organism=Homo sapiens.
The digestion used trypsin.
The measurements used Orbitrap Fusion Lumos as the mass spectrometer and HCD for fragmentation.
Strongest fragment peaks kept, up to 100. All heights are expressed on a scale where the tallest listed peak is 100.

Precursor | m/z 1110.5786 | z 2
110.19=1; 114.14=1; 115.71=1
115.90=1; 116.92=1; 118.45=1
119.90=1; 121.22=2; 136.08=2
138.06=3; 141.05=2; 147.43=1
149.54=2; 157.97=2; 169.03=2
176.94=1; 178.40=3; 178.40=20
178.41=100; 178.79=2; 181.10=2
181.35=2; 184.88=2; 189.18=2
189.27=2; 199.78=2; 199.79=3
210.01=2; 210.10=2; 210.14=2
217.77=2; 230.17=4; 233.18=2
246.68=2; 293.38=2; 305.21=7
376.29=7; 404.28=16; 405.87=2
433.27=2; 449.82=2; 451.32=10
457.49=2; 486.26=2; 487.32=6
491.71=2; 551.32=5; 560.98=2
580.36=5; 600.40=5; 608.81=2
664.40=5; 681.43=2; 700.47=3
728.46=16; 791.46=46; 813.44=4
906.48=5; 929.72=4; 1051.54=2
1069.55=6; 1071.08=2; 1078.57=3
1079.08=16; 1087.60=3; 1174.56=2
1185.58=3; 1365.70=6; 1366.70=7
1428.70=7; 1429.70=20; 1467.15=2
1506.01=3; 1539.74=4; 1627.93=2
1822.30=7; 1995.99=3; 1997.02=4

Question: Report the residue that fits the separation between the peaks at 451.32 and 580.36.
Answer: The gap equals 129.04 and corresponds to glutamate (E), which has a residue mass of 129.04.

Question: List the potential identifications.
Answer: (tmtpro)-VM(ox)LQPFDYDPNEK(tmtpro)
Certainty: very high, 99%

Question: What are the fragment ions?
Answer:
136.08 → imm(Y)
305.21 → whole tag
376.29 → a1
404.28 → b1
451.32 → y1
487.32 → b2-CH4SO
551.32 → b2
580.36 → y2
600.40 → b3-CH4SO
664.40 → b3
728.46 → b4-CH4SO
791.46 → y4
906.48 → y5
1051.54 → y6-H2O
1069.55 → y6
1078.57 → prec-CH4SO++
1087.60 → b7-CH4SO
1365.70 → b9-CH4SO
1366.70 → b9-CH4SO M+1
1428.70 → y9
1429.70 → b9
1539.74 → y10-NH3

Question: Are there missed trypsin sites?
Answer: Zero missed sites.

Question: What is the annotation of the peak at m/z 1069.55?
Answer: For m/z 1069.55, the assignment is y6: the last 6 residues (YDPNEK), charge 1+.